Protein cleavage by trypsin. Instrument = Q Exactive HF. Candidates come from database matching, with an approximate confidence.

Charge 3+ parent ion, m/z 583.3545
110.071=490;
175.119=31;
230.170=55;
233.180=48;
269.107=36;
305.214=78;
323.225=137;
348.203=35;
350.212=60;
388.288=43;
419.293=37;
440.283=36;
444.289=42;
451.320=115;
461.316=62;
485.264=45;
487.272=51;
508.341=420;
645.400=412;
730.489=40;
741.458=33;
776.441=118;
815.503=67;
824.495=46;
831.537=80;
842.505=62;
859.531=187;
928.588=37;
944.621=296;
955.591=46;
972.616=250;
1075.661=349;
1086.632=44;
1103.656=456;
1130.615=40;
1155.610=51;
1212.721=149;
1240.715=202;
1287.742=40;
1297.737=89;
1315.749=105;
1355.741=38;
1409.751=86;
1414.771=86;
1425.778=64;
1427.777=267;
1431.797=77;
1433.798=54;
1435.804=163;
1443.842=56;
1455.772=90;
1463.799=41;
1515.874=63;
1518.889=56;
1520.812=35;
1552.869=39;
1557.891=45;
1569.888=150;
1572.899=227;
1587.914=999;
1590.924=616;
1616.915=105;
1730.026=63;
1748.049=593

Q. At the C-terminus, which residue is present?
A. K, that is, lysine.

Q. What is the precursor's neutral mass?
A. Mass (neutral) 1747.042 Da, computed as (m/z − 1.00728) × 3.

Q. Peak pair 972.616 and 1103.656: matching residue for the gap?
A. The peaks are 131.040 apart, matching methionine (M) with residue mass 131.040.

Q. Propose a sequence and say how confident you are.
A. (+304.21)-RPSLTIMHGK(+304.21) (0.99)

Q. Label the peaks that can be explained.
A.
| m/z | ion |
|---|---|
| 451.320 | y1 |
| 508.341 | y2 |
| 776.441 | y4 |
| 1287.742 | y9 |
| 461.316 | b1 |
| 645.400 | b3 |
| 859.531 | b5 |
| 972.616 | b6 |
| 1103.656 | b7 |
| 1240.715 | b8 |
| 1297.737 | b9 |
| 487.272 | y6-NH3++ |
| 741.458 | b4-NH3 |
| 842.505 | b5-NH3 |
| 955.591 | b6-NH3 |
| 1086.632 | b7-NH3 |
| 831.537 | a5 |
| 944.621 | a6 |
| 1075.661 | a7 |
| 1212.721 | a8 |
| 1748.049 | prec |
| 110.071 | immonium H |
| 305.214 | whole tag |

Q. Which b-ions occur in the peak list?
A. b1, b3, b5, b6, b7, b8 and b9.